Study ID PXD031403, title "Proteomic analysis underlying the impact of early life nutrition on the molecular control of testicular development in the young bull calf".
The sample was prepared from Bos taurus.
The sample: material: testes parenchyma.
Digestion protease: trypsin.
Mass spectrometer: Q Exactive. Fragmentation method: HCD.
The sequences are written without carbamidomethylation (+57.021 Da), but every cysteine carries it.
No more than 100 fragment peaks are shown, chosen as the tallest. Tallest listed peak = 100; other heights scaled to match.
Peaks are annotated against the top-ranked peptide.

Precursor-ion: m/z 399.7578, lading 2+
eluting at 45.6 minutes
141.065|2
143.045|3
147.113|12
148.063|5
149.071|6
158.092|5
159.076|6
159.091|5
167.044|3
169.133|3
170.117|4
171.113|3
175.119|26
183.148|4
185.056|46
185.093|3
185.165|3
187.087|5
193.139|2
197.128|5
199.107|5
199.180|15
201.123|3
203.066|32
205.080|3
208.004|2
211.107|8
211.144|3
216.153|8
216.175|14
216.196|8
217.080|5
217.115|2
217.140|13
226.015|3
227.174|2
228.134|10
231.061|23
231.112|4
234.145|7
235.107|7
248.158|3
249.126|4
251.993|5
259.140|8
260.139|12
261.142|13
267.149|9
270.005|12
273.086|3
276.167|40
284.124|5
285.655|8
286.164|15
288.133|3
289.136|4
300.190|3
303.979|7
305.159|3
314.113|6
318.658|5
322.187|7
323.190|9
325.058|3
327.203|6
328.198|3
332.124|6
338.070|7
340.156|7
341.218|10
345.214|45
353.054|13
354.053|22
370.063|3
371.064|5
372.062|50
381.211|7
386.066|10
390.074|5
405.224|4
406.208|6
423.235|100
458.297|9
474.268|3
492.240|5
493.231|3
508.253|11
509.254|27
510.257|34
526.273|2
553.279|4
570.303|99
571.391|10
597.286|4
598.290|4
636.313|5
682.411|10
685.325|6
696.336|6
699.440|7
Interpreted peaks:
ion	m/z
y1	147.113
y2	248.158
y3	345.214
y4	458.297
y6	699.440
b2	228.134
b3	341.218
y3-H2O	327.203
y6-NH3	682.411
b2-NH3	211.107
Candidate: VQLLPTK
Certainty: 90%
PTMs: none | Monoisotopic mass: 797.5011 Da | Mass error: -0.1 ppm | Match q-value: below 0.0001 | Neutral mass: 797.501 Da | Order taken from the database: none